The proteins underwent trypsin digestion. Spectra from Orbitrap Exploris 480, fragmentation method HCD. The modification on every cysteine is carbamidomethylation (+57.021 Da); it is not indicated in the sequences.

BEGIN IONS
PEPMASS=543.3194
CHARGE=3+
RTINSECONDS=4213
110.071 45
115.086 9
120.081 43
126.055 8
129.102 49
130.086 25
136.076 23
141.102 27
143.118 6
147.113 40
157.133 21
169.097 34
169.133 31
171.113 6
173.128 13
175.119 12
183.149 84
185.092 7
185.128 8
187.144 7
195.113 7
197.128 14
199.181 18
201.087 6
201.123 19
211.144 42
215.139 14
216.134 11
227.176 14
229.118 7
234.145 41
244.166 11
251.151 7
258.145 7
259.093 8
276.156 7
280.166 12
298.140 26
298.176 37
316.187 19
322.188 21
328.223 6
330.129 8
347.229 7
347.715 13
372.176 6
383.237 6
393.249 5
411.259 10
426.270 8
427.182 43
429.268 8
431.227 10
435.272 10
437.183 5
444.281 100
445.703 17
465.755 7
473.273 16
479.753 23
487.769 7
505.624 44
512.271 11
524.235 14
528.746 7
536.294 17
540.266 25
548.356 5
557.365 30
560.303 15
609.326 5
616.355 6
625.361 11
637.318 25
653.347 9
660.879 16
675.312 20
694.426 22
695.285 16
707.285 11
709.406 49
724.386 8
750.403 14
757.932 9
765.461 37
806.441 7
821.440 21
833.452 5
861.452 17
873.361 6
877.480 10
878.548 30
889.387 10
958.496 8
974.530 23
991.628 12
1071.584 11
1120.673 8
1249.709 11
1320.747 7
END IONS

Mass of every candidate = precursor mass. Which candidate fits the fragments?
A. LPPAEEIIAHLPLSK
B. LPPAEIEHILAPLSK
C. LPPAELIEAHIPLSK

A, peptide LPPAEEIIAHLPLSK.

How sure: confident
Explained peaks: 147.113: y1; 234.145: y2; 347.229: y3; 444.281: y4; 557.365: y5; 694.426: y6; 347.715: y6^2+; 765.461: y7; 383.237: y7^2+; 878.548: y8; 991.628: y9; 1120.673: y10; 1249.709: y11; 625.361: y11^2+; 1320.747: y12; 660.879: y12^2+; 709.406: y13^2+; 473.273: y13^3+; 757.932: y14^2+; 505.624: y14^3+; 211.144: b2; 637.318: b6; 750.403: b7; 1071.584: b10; 536.294: b10^2+; 129.102: y1-H2O; 130.086: y1-NH3; 216.134: y2-H2O; 426.270: y4-H2O; 616.355: y11-H2O^2+; 183.149: a2; 609.326: a6; 141.102: int PA-CO; 157.133: int IA-CO; 169.097: int PA; 173.128: int LS-CO; 185.128: int IA; 195.113: int PP; 199.181: int II-CO; 201.087: int AE; 201.123: int LS; 227.176: int II; 251.151: int HL; 259.093: int EE; 280.166: int PLS-H2O; 298.140: int PAE; 298.176: int PLS; 322.188: int IAH; 330.129: int AEE; 372.176: int EEI; 411.259: int LPLS; 427.182: int PAEE; 435.272: int IIAH; 524.235: int PPAEE; 540.266: int PAEEI; 653.347: int PAEEII; 110.071: imm(H)